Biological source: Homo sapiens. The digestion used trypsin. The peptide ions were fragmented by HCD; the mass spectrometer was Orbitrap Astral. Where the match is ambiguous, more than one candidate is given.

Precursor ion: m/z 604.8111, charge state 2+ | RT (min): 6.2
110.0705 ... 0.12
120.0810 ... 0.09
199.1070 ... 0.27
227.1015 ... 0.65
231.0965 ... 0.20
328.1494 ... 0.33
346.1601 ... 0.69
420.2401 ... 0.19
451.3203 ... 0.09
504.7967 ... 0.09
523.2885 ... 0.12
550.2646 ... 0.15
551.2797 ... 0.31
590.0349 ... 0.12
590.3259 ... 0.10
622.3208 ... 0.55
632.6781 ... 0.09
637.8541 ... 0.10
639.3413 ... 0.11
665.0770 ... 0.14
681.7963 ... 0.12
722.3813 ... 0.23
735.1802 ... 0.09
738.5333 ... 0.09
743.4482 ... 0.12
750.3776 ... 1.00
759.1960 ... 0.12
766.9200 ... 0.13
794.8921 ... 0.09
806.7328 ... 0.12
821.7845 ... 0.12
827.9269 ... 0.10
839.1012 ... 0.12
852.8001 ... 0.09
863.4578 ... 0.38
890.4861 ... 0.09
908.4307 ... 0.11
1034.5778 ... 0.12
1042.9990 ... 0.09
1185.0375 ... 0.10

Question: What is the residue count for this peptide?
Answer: The peptide has 8 residues.

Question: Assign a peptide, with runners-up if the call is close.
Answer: (tmtpro)-DMAQLPET, probability 98%

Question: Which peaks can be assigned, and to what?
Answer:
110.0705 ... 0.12 [unknown]
120.0810 ... 0.09 [unknown]
199.1070 ... 0.27 [int(PE-CO)]
227.1015 ... 0.65 [int(PE)]
231.0965 ... 0.20 [y2-H2O]
328.1494 ... 0.33 [y3-H2O]
346.1601 ... 0.69 [y3]
420.2401 ... 0.19 [b1]
451.3203 ... 0.09 [unknown]
504.7967 ... 0.09 [unknown]
523.2885 ... 0.12 [a2]
550.2646 ... 0.15 [unknown]
551.2797 ... 0.31 [b2]
590.0349 ... 0.12 [unknown]
590.3259 ... 0.10 [unknown]
622.3208 ... 0.55 [b3]
632.6781 ... 0.09 [unknown]
637.8541 ... 0.10 [unknown]
639.3413 ... 0.11 [unknown]
665.0770 ... 0.14 [unknown]
681.7963 ... 0.12 [unknown]
722.3813 ... 0.23 [a4]
735.1802 ... 0.09 [unknown]
738.5333 ... 0.09 [unknown]
743.4482 ... 0.12 [unknown]
750.3776 ... 1.00 [b4]
759.1960 ... 0.12 [unknown]
766.9200 ... 0.13 [unknown]
794.8921 ... 0.09 [unknown]
806.7328 ... 0.12 [unknown]
821.7845 ... 0.12 [unknown]
827.9269 ... 0.10 [unknown]
839.1012 ... 0.12 [unknown]
852.8001 ... 0.09 [unknown]
863.4578 ... 0.38 [b5]
890.4861 ... 0.09 [unknown]
908.4307 ... 0.11 [unknown]
1034.5778 ... 0.12 [unknown]
1042.9990 ... 0.09 [unknown]
1185.0375 ... 0.10 [unknown]

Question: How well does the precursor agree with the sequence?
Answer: Computed m/z 604.8112, giving -0.2 ppm error.

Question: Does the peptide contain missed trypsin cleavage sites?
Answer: No.